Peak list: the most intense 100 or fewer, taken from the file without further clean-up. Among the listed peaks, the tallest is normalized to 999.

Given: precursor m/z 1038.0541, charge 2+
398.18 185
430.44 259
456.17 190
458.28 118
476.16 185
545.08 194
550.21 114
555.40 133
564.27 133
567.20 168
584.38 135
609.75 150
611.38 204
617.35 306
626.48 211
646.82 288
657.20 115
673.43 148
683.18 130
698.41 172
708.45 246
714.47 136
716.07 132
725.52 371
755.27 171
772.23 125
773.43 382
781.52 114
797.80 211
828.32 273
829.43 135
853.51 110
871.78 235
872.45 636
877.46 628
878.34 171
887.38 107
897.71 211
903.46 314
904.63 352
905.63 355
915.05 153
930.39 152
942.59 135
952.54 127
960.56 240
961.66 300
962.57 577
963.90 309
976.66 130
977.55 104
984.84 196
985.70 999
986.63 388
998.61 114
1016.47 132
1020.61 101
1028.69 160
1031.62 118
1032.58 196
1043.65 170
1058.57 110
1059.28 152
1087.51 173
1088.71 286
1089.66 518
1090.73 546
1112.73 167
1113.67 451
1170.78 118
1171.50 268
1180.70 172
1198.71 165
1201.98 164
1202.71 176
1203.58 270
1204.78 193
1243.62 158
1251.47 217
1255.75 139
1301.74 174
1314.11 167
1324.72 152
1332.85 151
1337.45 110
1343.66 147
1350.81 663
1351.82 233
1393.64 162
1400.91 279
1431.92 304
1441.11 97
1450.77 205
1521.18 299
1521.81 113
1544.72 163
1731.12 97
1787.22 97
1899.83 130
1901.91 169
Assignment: NDLIVAVN(+0.98)GTTVGSSTSLVAR - 0.95
PTMs: deamidation on N8 | Chemical formula: C87H151N25O33 | Calculated monoisotopic mass: 2074.0906 Da | Mass error: +1.5 ppm | Protein match: Peptidase S1 and S6 chymotrypsin/Hap (H641_03038, U1FE16) | Protein positions: 287-307 | Order not fixed by the main ion series: N1-I4, N8-G9, S14-S17, V19-R21
Annotated peaks:
  456.17 b4
  458.28 y4
  555.40 b5
  626.48 b6
  708.45 b7-NH3
  725.52 b7
  877.46 y9
  878.34 y9 isotope
  897.71 b9
  976.66 y10
  998.61 b10
  1180.70 b12-H2O
  1198.71 b12
  1255.75 b13
  1324.72 b14-H2O
  1350.81 y14
  1351.82 y14 isotope
  1731.12 b18

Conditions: Taxon: Cutibacterium granulosum DSM 20700. Digestion protease: trypsin. The instrument was Orbitrap Fusion Lumos, and the fragmentation method was CID. Fragment m/z values are accurate only to about 0.5.